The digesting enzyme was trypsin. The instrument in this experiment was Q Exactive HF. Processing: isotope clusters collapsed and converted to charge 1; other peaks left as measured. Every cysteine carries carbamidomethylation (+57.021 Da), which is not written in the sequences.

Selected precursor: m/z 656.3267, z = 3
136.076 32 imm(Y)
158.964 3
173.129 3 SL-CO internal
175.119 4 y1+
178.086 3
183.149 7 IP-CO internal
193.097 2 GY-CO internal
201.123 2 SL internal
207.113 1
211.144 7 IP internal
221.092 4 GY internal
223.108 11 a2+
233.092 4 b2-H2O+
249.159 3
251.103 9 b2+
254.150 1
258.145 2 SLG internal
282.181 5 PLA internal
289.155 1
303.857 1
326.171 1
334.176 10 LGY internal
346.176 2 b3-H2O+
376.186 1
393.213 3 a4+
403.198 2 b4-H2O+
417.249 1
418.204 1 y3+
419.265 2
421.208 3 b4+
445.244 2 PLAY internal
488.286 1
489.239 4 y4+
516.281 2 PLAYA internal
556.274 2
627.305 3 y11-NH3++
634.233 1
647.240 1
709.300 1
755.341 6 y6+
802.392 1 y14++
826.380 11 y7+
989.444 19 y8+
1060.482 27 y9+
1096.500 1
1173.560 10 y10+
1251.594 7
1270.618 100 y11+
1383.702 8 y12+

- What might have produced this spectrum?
  YSLGYIPLAYAEHAQDR
Estimated probability: 99%

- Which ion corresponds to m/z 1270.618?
  m/z 1270.618: y11+, the last 11 residues (PLAYAEHAQDR), charge 1+.

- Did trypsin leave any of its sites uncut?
  Missed sites: 0.

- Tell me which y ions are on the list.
  y1, y3, y4, y6, y7, y8, y9, y10, y11, y12 and y14.

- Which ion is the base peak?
  The peak at m/z 1270.618 is the ion y11+, which here means the last 11 residues (PLAYAEHAQDR), charge 1+.